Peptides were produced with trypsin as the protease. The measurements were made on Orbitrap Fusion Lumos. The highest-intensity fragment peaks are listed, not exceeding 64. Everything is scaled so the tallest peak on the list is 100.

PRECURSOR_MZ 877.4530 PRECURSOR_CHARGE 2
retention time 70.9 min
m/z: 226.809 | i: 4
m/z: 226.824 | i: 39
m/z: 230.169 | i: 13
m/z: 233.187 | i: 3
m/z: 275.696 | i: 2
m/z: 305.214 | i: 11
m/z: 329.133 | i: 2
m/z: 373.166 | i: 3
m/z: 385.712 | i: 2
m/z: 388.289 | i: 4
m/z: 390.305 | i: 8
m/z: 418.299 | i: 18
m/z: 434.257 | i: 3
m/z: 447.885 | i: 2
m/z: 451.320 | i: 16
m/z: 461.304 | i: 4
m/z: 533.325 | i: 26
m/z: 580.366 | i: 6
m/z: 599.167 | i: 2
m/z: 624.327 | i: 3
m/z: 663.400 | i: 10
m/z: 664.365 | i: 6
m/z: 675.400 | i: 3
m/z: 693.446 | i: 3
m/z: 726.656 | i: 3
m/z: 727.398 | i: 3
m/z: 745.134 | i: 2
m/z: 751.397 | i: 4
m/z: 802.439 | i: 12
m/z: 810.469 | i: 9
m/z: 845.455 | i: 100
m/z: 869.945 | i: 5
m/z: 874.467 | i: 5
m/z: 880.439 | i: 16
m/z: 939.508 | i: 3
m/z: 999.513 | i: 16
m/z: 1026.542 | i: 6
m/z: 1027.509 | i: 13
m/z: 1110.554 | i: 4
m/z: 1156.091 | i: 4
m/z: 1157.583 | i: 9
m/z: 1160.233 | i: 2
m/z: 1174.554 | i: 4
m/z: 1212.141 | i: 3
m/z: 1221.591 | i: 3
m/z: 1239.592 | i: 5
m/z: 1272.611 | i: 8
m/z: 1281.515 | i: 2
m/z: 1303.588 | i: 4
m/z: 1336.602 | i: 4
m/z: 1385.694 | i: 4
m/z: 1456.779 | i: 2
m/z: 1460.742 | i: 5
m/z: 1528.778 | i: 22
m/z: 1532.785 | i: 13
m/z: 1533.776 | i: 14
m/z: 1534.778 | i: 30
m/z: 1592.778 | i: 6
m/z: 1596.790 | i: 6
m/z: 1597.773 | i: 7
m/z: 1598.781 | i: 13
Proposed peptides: {"[TMTpro]-IDMSEFM[Oxidation]EK[TMTpro]": "firm"}
Chemical formula: C64[13C]14H126N12[15N]4O24S2
Calculated mass: 1752.8923 Da
Mass error: -0.5 ppm
Intensity explained: 56%
Backbone bonds with an ion: 8 of 8
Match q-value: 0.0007
Precursor neutral mass: 1752.891 Da
Residues the ladder does not order: none
Fragment assignments: {"tag ion": 305.214, "a1": 390.305, "b1": 418.299, "y1": 451.320, "b2": 533.325, "y2": 580.366, "y3-CH4SO": 663.400, "b3": 664.365, "y3": 727.398, "b4": 751.397, "y4-CH4SO": 810.469, "p-CH4SO²⁺": 845.455, "y4": 874.467, "b5": 880.439, "y5-CH4SO": 939.508, "a6": 999.513, "y6-CH4SO": 1026.542, "b6": 1027.509, "y7-CH4SO": 1157.583, "b7": 1174.554, "y7": 1221.591, "b8-CH4SO": 1239.592, "y8-CH4SO": 1272.611, "b8": 1303.588, "y8": 1336.602}